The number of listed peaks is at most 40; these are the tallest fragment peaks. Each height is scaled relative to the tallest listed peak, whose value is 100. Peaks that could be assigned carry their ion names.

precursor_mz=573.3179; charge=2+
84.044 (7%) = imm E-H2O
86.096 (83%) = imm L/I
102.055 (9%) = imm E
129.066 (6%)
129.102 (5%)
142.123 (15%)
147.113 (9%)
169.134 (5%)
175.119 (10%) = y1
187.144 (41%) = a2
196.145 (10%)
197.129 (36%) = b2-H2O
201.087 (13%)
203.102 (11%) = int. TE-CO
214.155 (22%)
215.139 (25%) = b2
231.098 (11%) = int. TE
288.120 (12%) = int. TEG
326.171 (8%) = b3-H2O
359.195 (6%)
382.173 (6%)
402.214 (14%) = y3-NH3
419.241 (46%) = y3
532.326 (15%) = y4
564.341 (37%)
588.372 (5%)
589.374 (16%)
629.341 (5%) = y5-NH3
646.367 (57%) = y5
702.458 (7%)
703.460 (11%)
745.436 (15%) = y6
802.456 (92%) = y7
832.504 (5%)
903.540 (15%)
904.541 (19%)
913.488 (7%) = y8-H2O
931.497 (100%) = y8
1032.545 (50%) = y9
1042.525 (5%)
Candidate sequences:
1. ITEGVNLPFR (very high)
Mods: none | Formula: C52H84N14O15 | Calculated monoisotopic mass: 1144.6241 Da | Explained intensity: 75% | Backbone bonds with an ion: 8 of 9 | From protein: AP-2 complex subunit mu (AP2M, O23140) | Measured neutral mass: 1144.621 Da | Order taken from the database: P8-F9

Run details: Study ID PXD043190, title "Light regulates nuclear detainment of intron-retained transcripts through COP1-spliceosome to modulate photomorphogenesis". The analysed material came from Arabidopsis thaliana. Sample details: genotype: DCS3 overexpression (HA tag); treatment: immunoprecipitation bait DCS3 (HA tag). Digest: trypsin. Spectra were recorded on Orbitrap Fusion using HCD fragmentation.